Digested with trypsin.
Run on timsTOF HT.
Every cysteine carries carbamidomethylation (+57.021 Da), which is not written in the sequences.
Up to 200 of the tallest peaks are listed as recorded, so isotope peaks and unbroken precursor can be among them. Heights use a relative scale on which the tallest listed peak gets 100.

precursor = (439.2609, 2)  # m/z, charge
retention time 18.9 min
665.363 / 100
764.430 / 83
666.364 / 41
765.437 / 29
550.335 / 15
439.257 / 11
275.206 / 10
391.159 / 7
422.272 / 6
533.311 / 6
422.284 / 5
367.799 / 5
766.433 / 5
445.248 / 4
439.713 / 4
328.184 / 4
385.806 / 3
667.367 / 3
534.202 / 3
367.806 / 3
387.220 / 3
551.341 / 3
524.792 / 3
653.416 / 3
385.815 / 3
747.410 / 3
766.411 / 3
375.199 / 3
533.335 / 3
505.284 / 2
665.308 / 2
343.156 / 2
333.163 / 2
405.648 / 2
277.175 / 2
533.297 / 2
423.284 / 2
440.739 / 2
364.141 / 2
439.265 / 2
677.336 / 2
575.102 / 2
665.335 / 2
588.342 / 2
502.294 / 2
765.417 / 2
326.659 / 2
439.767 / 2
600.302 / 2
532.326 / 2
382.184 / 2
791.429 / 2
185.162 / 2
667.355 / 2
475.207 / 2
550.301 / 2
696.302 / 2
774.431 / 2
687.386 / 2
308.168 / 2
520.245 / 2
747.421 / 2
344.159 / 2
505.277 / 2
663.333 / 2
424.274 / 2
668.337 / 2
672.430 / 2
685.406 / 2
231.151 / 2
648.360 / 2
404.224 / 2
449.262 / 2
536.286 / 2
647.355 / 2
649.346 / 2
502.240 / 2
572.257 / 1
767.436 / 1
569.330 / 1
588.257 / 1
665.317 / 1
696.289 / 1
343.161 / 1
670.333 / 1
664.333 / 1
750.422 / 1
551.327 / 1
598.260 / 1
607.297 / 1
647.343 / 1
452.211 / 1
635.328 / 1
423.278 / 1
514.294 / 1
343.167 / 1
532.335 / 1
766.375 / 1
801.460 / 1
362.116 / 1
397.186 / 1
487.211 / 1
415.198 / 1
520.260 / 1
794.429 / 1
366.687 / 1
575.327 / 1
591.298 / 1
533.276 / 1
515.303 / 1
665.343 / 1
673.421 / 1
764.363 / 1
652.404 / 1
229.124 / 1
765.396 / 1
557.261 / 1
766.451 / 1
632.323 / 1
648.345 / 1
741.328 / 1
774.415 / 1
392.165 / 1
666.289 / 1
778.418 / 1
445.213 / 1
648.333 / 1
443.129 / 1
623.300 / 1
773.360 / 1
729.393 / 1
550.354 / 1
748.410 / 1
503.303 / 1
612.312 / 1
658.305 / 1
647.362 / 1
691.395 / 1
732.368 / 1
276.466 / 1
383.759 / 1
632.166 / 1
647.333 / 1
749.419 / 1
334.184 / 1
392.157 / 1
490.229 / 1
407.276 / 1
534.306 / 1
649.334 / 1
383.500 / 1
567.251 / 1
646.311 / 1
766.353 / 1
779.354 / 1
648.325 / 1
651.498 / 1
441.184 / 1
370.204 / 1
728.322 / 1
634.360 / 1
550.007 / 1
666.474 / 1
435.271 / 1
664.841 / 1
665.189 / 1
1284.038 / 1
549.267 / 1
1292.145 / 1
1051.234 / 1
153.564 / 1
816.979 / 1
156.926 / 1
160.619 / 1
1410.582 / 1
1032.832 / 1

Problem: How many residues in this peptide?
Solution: 7 residues in total.

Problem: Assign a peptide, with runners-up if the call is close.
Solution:
  IVDQFKK (prob. 0.98)

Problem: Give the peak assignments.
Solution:
ion	m/z
y2	275.206
y3	422.272
y4	550.335
y5	665.363
y6	764.430
b3	328.184
y4-H2O	532.326
y4-NH3	533.311
y5-H2O	647.355
y5-NH3	648.333
y6-NH3	747.410
a2	185.162
prec(2+)	439.257
VDQ internal	343.161
DQF internal	391.159
VDQF internal	490.229
DQF internal+i	392.165
y3+i	423.278
y4+i	551.341
y5-NH3+i	649.334
y5+i	666.364
y5+2i	667.367
y6-NH3+i	748.410
y6-NH3+2i	749.419
y6+i	765.437